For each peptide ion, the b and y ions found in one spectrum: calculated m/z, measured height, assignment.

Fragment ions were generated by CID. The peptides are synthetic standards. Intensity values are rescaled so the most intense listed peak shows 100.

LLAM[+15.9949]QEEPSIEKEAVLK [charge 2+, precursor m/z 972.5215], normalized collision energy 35
359.265 2 y3
430.302 4 y4
445.248 3 b4
557.329 2 y10²⁺
559.345 4 y5
573.307 3 b5
621.851 2 y11²⁺
686.372 1 y12²⁺
687.440 9 y6
702.349 6 b6
750.401 5 y13²⁺
757.874 2 b13²⁺
793.393 3 b14²⁺
816.483 11 y7
823.919 15 y14²⁺
831.392 19 b7
842.927 5 b15²⁺
859.438 38 y15²⁺
899.469 4 b16²⁺
915.979 6 y16²⁺
928.444 4 b8
929.567 4 y8
1015.477 2 b9
1016.599 4 y9
1113.651 100 y10
1128.561 5 b10
1242.694 34 y11
1257.603 5 b11
1371.737 21 y12
1385.698 1 b12
1499.795 8 y13
1514.741 5 b13
1585.778 4 b14
1684.846 14 b15
1717.868 1 y15
1797.930 3 b16

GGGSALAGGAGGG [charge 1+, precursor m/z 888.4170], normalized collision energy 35
375.162 10 y6
443.225 5 b6
446.199 35 y7
514.262 34 b7
559.283 19 y8
571.283 11 b8
628.305 25 b9
699.342 100 b10
717.353 2 y10
756.363 45 b11
774.374 10 y11
813.385 69 b12
831.396 26 y12

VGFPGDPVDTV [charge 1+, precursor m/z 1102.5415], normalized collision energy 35
530.282 34 y5
573.267 12 b6
645.309 2 y6
769.388 22 b8
799.383 100 y8
884.415 18 b9
946.452 29 y9
985.463 30 b10
1003.473 3 y10

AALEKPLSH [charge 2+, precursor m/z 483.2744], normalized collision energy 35
143.081 2 b2
156.077 36 y1
227.126 2 y4²⁺
243.109 16 y2
256.166 8 b3
257.155 2 b5²⁺
291.174 2 y5²⁺
355.695 8 y6²⁺
362.224 3 b7²⁺
385.208 15 b4
405.740 5 b8²⁺
412.237 100 y7²⁺
447.756 33 y8²⁺
453.246 34 y4
513.303 3 b5
581.341 30 y5
610.356 4 b6
710.383 31 y6
723.440 8 b7
810.472 29 b8
823.467 16 y7

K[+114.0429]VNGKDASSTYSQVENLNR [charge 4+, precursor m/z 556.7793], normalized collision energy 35
175.119 2 y1
201.627 1 y3²⁺
228.632 3 b3²⁺
258.648 2 y4²⁺
289.162 17 y2
305.495 1 b8³⁺
323.169 6 y5²⁺
342.214 2 b2
372.704 12 y6²⁺
378.704 3 b6²⁺
402.246 12 y3
414.222 3 b7²⁺
422.542 5 b11³⁺
436.733 6 y7²⁺
451.553 19 b12³⁺
456.257 3 b3
457.738 7 b8²⁺
480.249 8 y8²⁺
494.239 18 b13³⁺
501.254 3 b9²⁺
513.278 4 b4
516.289 44 y4
527.262 89 b14³⁺
570.276 7 b15³⁺
571.280 10 y15³⁺
590.287 1 y16³⁺
608.290 8 b16³⁺
612.304 2 y10²⁺
628.301 19 y17³⁺
633.310 43 b11²⁺
641.373 6 b5
645.331 76 y5
645.985 64 b17³⁺
655.820 2 y11²⁺
661.324 2 y18³⁺
676.826 21 b12²⁺
683.999 7 b18³⁺
699.336 2 y12²⁺
734.855 2 y13²⁺
740.855 100 b13²⁺
744.400 23 y6
756.400 2 b6
790.389 26 b14²⁺
792.368 1 y14²⁺
854.910 6 b15²⁺
856.416 2 y15²⁺
872.458 2 y7
911.932 11 b16²⁺

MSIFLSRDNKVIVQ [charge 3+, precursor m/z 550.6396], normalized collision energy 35
219.080 7 b2
479.232 7 b4
486.285 7 y8²⁺
529.801 23 y9²⁺
532.763 13 b9²⁺
586.392 33 y5
659.878 93 y11²⁺
702.887 10 b12²⁺
716.420 90 y12²⁺
752.421 70 b13²⁺
759.936 100 y13²⁺

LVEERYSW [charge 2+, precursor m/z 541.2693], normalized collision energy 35
205.097 14 y1
213.160 26 b2
292.129 8 y2
342.202 4 b3
435.193 5 y6²⁺
439.224 5 b7²⁺
455.193 4 y3
471.245 3 b4
484.727 3 y7²⁺
611.294 6 y4
627.346 6 b5
740.336 15 y5
790.409 12 b6
869.379 100 y6
877.441 32 b7
968.447 3 y7

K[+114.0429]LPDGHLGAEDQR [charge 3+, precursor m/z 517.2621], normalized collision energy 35
303.178 53 y2
338.156 1 y6²⁺
356.229 34 b2
381.698 16 b6²⁺
394.698 3 y7²⁺
418.204 2 y3
438.240 11 b7²⁺
466.751 3 b8²⁺
491.739 43 y9²⁺
502.270 5 b9²⁺
547.247 3 y4
549.252 1 y10²⁺
566.791 3 b10²⁺
568.309 13 b4
597.779 100 y11²⁺
618.284 3 y5
624.304 65 b11²⁺
654.321 4 y12²⁺
675.306 23 y6
762.389 3 b6
788.390 8 y7

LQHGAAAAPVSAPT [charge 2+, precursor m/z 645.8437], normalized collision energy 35
217.118 32 y2
288.155 2 y3
375.187 2 y4
409.219 1 b9²⁺
458.754 1 b10²⁺
502.270 8 b11²⁺
507.267 3 b5
537.788 14 b12²⁺
571.309 32 y6
578.305 6 b6
586.315 11 b13²⁺
589.302 1 y13²⁺
713.383 2 y8
720.379 38 b8
784.420 1 y9
817.432 1 b9
916.500 18 b10
1003.532 7 b11
1074.569 100 b12